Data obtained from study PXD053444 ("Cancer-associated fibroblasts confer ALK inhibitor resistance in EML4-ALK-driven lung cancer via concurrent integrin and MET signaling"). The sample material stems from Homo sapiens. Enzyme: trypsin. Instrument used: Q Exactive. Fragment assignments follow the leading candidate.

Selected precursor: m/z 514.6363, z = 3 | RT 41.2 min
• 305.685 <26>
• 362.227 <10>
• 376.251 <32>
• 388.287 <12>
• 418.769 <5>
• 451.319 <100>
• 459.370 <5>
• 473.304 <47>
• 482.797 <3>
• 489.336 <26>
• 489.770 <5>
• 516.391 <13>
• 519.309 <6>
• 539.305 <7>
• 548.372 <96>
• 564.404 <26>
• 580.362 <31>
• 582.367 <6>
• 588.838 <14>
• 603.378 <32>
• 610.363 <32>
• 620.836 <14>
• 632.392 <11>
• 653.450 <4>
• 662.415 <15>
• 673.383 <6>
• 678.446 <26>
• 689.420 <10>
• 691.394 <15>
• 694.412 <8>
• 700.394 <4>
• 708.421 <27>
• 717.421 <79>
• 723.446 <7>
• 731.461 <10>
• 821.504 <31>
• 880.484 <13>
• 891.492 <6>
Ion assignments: 451.319 is y(1) +K(+304.21) | 548.372 is y(2) +P | 662.415 is y(3) +N | 376.251 is b(1) +(+304.21)-A | 489.336 is b(2) +I | 603.378 is b(3) +N | 717.421 is b(4) +N | 880.484 is b(5) +Y | 700.394 is b(4)-NH3
Shortlist:
1. (+304.21)-AINNYNPK(+304.21) - firm
Mods: a TMTpro tag on the N-terminus and a TMTpro tag on K8 | Calculated mass: 1540.8859 Da | Precursor error: +0.8 ppm | Intensity explained: 48% | Backbone bonds with an ion: 7 of 7 | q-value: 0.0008 | Observed mass: 1540.887 Da | Order taken from the database: none